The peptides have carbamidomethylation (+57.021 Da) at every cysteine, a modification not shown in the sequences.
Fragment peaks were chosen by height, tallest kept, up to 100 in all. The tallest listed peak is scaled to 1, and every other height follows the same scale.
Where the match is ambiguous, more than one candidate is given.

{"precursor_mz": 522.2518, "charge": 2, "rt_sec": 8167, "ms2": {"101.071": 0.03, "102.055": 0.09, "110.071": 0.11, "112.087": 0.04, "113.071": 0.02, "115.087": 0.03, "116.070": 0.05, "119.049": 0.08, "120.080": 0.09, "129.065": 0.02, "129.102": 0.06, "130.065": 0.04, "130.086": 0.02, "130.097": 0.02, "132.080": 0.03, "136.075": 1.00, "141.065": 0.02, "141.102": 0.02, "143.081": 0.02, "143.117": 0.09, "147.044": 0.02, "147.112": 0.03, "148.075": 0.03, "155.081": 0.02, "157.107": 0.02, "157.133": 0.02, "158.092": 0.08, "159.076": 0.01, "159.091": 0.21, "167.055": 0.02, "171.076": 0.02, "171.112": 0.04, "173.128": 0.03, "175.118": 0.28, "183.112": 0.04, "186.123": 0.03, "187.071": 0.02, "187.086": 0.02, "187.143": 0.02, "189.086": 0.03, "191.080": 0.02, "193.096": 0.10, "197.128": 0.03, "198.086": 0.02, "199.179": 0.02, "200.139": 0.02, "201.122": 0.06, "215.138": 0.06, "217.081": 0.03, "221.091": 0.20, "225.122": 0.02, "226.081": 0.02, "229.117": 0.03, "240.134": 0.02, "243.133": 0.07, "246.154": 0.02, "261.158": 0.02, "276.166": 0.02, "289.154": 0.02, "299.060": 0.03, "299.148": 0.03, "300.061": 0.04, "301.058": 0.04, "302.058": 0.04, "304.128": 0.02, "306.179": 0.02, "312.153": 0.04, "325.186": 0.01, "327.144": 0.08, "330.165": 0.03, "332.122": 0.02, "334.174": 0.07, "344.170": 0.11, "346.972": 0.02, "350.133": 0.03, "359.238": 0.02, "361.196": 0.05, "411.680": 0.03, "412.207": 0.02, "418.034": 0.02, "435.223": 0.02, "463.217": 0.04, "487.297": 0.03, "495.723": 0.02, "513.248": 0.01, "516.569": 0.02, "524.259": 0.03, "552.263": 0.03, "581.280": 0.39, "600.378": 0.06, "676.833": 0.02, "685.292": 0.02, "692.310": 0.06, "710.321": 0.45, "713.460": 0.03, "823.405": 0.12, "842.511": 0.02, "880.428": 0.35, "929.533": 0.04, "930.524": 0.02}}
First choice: YGIEGYWR, firm, 99%
PTMs: none
Molecular formula: C50H66N12O13
Calculated mass: 1042.4872 Da
Error: +1.7 ppm
Cleavages seen: 7 of 7
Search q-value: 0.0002
Protein's organism: Brugia malayi
Residues the ladder does not order: none
Assigned peaks:
Imm-E	102.055
Imm-R-NH3	112.087
Imm-Y	136.075
int. GI-CO	143.117
y1-H2O	157.107
y1-NH3	158.092
int. EG-CO	159.076
Imm-W	159.091
int. GI	171.112
y1	175.118
int. EG	187.071
a2	193.096
int. IE-CO	215.138
b2	221.091
int. IE-H2O	225.122
int. IE	243.133
a3	306.179
int. EGY-H2O	332.122
b3	334.174
y2-NH3	344.170
int. EGY	350.133
y2	361.196
y6²⁺	412.207
a4	435.223
b4	463.217
parent-H2O²⁺	513.248
y3	524.259
y4	581.280
y5-H2O	692.310
y5	710.321
y6	823.405
y7	880.428

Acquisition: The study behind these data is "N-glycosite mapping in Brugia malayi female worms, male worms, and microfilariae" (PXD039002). The specimen is from Brugia malayi. Conditions of this sample: material: whole worms; time: adult male; treatment: PNGase F deglycosylation in 18O water; extract: total tryptic peptides (no enrichment). Proteolysis was carried out with trypsin. Instrument: Q Exactive.